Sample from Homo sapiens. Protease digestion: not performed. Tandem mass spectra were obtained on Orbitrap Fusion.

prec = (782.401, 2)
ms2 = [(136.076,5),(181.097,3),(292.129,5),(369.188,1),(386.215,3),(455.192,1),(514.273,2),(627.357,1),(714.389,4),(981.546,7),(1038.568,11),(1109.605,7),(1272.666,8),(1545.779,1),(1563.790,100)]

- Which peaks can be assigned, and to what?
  {"386.215": "y4", "514.273": "y6 +GA", "627.357": "y7 +L", "714.389": "y8 +S", "981.546": "y11 +PGL", "1038.568": "y12 +G", "1109.605": "y13 +A", "1272.666": "y14 +Y", "292.129": "b2 +YQ", "455.192": "b3 +Y", "369.188": "y4-NH3", "1563.790": "precursor", "136.076": "imm(Y)"}

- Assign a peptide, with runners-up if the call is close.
  YQYAGPGLSLGAPGGR 99%

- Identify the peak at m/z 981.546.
  The signal at m/z 981.546 is annotated y11: the last 11 residues (PGLSLGAPGGR), charge 1+.

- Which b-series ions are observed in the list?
  b2 and b3.

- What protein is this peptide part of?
  Heparan-sulfate 6-O-sulfotransferase 1 (HS6ST1, O60243), residues 33 to 48.

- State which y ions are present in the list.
  y4, y6, y7, y8, y11, y12, y13 and y14.